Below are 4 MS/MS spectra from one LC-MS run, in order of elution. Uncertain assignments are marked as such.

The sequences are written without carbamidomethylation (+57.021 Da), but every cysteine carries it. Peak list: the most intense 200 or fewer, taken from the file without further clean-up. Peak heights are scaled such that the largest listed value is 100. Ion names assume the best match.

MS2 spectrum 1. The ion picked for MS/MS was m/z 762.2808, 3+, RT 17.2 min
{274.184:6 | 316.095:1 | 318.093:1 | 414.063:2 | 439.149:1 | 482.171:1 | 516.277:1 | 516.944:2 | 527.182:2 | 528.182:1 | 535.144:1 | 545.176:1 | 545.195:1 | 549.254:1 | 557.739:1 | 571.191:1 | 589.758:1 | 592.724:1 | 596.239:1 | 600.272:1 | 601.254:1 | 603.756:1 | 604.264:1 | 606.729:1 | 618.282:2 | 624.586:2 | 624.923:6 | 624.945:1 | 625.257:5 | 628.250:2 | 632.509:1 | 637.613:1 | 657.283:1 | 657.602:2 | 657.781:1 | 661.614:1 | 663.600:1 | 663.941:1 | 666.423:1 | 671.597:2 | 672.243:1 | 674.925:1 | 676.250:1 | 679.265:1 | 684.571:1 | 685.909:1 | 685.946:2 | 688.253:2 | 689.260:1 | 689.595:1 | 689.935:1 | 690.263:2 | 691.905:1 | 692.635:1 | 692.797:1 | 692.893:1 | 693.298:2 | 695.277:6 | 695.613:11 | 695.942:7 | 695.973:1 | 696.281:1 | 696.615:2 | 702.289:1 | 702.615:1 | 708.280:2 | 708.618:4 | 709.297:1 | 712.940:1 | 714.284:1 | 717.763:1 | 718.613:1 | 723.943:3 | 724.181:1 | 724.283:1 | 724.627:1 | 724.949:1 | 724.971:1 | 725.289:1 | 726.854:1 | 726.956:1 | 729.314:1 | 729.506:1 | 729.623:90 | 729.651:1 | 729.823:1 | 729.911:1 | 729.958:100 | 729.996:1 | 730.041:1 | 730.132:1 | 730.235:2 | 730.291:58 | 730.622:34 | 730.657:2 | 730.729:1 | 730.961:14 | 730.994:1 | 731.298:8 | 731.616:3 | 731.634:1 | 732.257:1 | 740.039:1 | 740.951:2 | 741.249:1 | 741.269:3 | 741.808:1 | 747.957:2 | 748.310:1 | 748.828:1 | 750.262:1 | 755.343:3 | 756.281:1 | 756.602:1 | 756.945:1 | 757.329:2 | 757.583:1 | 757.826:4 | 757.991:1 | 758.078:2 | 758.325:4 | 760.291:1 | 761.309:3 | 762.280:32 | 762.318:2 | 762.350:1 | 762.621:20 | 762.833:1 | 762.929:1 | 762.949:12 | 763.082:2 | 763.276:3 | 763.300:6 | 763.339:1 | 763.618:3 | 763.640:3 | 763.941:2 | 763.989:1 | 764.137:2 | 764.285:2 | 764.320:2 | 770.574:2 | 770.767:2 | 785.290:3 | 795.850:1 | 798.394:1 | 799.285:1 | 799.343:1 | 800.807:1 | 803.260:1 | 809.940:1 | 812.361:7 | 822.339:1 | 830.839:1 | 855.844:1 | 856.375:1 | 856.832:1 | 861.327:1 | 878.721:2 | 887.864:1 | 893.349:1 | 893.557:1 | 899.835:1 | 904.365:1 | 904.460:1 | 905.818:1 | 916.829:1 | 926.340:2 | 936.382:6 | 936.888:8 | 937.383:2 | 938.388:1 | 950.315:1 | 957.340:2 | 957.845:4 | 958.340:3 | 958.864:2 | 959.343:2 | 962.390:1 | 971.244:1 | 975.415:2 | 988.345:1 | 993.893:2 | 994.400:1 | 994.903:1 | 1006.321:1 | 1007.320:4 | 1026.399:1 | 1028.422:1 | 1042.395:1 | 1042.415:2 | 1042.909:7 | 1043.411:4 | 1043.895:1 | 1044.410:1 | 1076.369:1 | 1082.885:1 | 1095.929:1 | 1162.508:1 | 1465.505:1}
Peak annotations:
274.184  y2 +VR
618.282  y5 +NDD
755.343  y6 +H
812.361  y7 +G
975.415  y8 +Y
657.283  y11^2+ +NSH
692.797  y12^2+ +A
757.329  y13^2+ +E
830.839  y14^2+ +M(ox)
887.864  y15^2+ +N
936.382  y16^2+ +P
993.893  y17^2+ +D
414.063  b3 +MS(ph)D
1006.321  b17^2+
600.272  y5-H2O
601.254  y5-NH3
748.310  y13-H2O^2+
822.339  y14-NH3^2+
1028.422  y18-H3PO4^2+
316.095  b3-H3PO4
527.182  b5-H3PO4
803.260  b7-H3PO4
988.345  b9-H3PO4
606.729  b11-H3PO4^2+
688.253  b12-H3PO4^2+
785.290  b14-H3PO4^2+
899.835  b16-H3PO4^2+
957.340  b17-H3PO4^2+
729.623  p-H3PO4^3+
740.951  p-CH4SO^3+
756.281  p-H2O^3+
756.602  p-NH3^3+
762.280  p^3+
528.182  b5-H3PO4 isotope
657.781  y11^2+ isotope
693.298  y12^2+ isotope
762.621  p^3+ isotope
762.949  p^3+ 2nd isotope
936.888  y16^2+ isotope
937.383  y16^2+ 2nd isotope
957.845  b17-H3PO4^2+ isotope
958.340  b17-H3PO4^2+ 2nd isotope
994.400  y17^2+ isotope
994.903  y17^2+ 2nd isotope
Proposed sequence: MS(ph)DPNM(ox)EANSHYGHNDDVR
Probability correct: 99%
Close rivals: none
Mods: phosphorylation on S2 and oxidation on M6; Matched intensity: 34%; Bonds covered: 12 of 18; Protein match: Platelet endothelial cell adhesion molecule (PECAM1, P16284)

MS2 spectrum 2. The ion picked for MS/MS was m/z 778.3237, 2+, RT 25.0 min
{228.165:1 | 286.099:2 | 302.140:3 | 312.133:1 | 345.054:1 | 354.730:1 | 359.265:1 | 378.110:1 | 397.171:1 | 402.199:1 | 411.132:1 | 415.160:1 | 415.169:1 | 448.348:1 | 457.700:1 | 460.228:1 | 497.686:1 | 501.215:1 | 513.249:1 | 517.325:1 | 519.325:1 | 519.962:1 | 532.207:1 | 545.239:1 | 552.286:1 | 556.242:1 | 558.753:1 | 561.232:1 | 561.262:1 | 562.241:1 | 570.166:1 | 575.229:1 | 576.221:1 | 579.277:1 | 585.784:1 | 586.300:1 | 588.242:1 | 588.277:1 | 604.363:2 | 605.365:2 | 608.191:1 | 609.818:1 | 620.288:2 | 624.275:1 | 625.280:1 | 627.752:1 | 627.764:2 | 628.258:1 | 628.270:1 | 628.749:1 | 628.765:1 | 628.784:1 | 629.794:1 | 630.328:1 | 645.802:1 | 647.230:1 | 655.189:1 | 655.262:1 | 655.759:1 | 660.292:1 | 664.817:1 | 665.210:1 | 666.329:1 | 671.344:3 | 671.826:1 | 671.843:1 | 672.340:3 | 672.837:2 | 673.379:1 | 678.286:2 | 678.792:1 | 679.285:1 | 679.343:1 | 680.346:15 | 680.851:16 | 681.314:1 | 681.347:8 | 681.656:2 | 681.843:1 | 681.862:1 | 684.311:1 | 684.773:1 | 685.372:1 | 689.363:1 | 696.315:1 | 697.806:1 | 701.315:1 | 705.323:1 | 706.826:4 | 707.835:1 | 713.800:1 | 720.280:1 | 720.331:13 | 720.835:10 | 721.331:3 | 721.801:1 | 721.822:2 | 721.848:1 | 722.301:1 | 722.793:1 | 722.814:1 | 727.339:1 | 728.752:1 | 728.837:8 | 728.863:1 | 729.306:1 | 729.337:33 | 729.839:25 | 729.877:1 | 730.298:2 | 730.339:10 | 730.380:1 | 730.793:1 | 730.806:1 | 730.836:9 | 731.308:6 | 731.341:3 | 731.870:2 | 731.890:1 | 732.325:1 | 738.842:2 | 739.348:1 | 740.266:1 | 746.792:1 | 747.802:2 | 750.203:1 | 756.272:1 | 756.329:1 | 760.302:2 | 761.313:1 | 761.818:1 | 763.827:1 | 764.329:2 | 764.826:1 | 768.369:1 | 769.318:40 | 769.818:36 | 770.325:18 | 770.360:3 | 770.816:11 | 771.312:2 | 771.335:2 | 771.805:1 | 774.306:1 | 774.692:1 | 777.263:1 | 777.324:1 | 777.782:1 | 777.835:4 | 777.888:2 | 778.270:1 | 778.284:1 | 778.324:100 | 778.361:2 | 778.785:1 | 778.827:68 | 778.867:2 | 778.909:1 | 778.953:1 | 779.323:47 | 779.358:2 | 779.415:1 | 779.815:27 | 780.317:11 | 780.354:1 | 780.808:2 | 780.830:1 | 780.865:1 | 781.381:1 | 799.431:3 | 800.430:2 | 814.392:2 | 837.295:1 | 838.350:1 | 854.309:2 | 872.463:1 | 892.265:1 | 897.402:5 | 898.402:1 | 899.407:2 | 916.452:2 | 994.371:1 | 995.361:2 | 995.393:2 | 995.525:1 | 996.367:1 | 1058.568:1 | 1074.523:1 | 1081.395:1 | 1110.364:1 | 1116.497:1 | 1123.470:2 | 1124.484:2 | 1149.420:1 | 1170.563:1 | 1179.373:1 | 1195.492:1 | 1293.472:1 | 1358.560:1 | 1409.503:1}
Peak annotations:
359.265  y3 +IVK
517.325  y5 +AS
604.363  y6 +S
995.393  y9 +GS(ph)S(ph)
1123.470  y10 +K
562.241  y10^2+
627.764  y11^2+ +M
678.286  y12^2+ +T
713.800  y13^2+ +A
302.140  b3 +EAT
561.262  b5 +MK
1110.364  b10
673.379  y7-H3PO4
897.402  y9-H3PO4
513.249  y10-H3PO4^2+
664.817  y13-H3PO4^2+
415.160  b4-H2O
854.309  b8-H3PO4
1179.373  b11-H2O
1293.472  b12-NH3
647.230  b12-NH3^2+
729.337  p-H3PO4^2+
769.318  p-H2O^2+
778.324  p^2+
628.270  y11^2+ isotope
678.792  y12^2+ isotope
729.839  p-H3PO4^2+ isotope
730.339  p-H3PO4^2+ 2nd isotope
769.818  p-H2O^2+ isotope
770.325  p-H2O^2+ 2nd isotope
778.827  p^2+ isotope
898.402  y9-H3PO4 isotope
Proposed sequence: EATMKGS(ph)S(ph)SASIVK
Probability correct: 95%
Close rivals: none
Mods: phosphorylation on S7 and phosphorylation on S8; Matched intensity: 49%; Bonds covered: 9 of 13; Protein match: Desmoglein-2 (DSG2, Q14126)

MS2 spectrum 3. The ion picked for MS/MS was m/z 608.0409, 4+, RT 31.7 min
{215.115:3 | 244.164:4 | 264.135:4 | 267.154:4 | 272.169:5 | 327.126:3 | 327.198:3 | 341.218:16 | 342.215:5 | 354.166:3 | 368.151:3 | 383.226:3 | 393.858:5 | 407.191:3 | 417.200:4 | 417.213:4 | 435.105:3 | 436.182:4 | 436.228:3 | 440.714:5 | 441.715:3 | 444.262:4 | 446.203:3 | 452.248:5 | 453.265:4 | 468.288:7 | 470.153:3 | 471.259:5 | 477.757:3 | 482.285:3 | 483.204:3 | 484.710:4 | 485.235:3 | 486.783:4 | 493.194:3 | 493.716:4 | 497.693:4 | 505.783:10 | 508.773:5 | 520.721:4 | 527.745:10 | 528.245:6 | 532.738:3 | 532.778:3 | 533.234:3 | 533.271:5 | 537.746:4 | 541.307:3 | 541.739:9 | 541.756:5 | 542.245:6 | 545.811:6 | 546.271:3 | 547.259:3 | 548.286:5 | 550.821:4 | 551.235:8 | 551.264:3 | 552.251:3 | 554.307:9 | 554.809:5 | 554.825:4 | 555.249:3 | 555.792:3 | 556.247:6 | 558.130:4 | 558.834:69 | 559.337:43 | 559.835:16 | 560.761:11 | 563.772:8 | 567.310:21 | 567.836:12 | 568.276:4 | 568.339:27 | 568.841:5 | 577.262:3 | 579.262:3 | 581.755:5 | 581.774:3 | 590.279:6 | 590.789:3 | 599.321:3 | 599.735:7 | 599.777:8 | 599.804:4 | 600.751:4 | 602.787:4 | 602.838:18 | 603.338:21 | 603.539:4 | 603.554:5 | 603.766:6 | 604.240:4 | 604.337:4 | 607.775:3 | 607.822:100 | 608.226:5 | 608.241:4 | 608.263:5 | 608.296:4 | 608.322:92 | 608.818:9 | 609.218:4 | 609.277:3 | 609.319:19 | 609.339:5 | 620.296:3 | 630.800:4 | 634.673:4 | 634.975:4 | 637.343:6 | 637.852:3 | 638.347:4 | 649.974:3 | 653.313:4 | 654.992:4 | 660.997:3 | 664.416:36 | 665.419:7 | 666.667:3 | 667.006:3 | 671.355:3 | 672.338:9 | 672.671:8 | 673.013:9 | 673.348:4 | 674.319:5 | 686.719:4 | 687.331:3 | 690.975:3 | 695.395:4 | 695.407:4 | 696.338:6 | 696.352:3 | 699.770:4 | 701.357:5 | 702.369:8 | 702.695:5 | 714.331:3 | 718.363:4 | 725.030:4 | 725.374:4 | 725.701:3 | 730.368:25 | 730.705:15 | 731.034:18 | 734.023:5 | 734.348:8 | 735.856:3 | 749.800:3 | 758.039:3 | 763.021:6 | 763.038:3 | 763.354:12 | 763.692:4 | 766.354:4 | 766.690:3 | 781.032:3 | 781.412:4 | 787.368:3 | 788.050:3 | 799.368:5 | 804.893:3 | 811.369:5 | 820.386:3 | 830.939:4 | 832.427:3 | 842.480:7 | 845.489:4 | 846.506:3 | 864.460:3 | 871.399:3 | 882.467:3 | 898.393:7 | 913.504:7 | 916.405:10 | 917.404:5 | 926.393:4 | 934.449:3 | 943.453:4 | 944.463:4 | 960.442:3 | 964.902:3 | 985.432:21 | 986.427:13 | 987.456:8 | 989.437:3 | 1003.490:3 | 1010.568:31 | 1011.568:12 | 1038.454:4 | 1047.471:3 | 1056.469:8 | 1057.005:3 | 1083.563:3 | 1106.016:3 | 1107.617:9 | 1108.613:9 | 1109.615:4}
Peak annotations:
244.164  y2 +PK
341.218  y3 +P
567.310  y5 +PE
695.407  y6 +K
842.480  y7 +F
913.504  y8 +A
1010.568  y9 +P
505.783  y9^2+
1107.617  y10 +P
554.307  y10^2+
602.838  y11^2+ +P
666.667  y17^3+
1057.005  y18^2+ +D
734.023  y19^3+ +S
763.021  y20^3+ +S
590.279  y21^4+ +A
452.248  y4-H2O
637.343  y12-H3PO4^2+
734.348  y13-H2O^2+
604.240  b11-H2O^2+
603.539  p-H2O^4+
444.262  int. PAFK
541.307  int. PPAFK
554.809  y10^2+ isotope
603.338  y11^2+ isotope
667.006  y17^3+ isotope
763.354  y20^3+ isotope
763.692  y20^3+ 2nd isotope
1011.568  y9 isotope
1108.613  y10 isotope
1109.615  y10 2nd isotope
Proposed sequence: AASSDQLRDNS(ph)PPPAFKPEPPK
Probability correct: 85%
Close rivals: AASS(ph)DQLRDNSPPPAFKPEPPK (5%); AAS(ph)SDQLRDNSPPPAFKPEPPK (5%)
The doubt is over which residue is modified.
Mods: phosphorylation on S11; Matched intensity: 18%; Bonds covered: 14 of 21; Protein match: Tight junction protein 2 (TJP2, Q9UDY2)

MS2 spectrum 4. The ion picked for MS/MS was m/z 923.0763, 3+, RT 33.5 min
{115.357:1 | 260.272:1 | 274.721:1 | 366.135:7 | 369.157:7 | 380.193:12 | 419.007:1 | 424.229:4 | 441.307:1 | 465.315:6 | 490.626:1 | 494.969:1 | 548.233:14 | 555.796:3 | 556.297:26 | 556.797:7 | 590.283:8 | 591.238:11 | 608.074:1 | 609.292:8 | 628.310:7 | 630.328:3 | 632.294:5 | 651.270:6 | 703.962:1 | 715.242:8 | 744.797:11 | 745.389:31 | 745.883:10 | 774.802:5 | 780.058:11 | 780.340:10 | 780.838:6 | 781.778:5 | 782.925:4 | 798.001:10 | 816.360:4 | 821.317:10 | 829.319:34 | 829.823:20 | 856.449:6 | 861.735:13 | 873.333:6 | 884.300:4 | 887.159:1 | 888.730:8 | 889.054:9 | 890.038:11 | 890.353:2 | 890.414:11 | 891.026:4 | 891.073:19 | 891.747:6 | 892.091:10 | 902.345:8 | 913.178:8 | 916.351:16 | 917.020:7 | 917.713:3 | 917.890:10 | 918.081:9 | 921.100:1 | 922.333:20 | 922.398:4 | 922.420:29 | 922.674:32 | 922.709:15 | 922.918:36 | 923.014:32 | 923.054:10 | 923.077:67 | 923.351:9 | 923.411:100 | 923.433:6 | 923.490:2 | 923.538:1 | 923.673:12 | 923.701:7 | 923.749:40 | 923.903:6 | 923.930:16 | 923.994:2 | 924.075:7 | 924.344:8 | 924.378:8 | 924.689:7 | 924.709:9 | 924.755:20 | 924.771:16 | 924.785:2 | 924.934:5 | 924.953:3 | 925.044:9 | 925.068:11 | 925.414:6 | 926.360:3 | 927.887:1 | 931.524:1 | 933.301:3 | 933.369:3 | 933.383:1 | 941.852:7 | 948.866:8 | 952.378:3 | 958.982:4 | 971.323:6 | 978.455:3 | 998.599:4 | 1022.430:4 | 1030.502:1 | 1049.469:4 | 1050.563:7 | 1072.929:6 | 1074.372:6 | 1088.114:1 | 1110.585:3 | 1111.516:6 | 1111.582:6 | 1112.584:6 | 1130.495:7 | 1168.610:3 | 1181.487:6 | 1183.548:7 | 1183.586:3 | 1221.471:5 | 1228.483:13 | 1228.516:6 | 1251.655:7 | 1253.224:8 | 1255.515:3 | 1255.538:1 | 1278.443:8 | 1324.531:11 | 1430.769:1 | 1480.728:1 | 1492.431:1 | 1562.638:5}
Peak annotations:
1110.585  y11
555.796  y11^2+
745.389  y15^2+
1111.516  y21^2+
1278.443  b11
829.319  b15^2+
890.414  p-H3PO4^3+
923.077  p^3+
829.823  b15^2+ isotope
923.411  p^3+ isotope
Proposed sequence: S(ph)PSPPTQHT(ph)GQPPGQPSAPSQLSAPR
Probability correct: 25%
Close rivals: S(ph)PS(ph)PPTQHTGQPPGQPSAPSQLSAPR (20%); S(ph)PSPPT(ph)QHTGQPPGQPSAPSQLSAPR (10%); other (45%)
The doubt is over which residue is modified.

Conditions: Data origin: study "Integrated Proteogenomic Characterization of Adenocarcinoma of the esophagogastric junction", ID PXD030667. The material is from Homo sapiens. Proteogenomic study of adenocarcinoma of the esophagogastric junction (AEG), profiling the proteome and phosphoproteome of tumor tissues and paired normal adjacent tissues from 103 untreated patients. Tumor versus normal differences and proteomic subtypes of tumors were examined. The peptides come from proteins digested with trypsin. Measured on autoflex.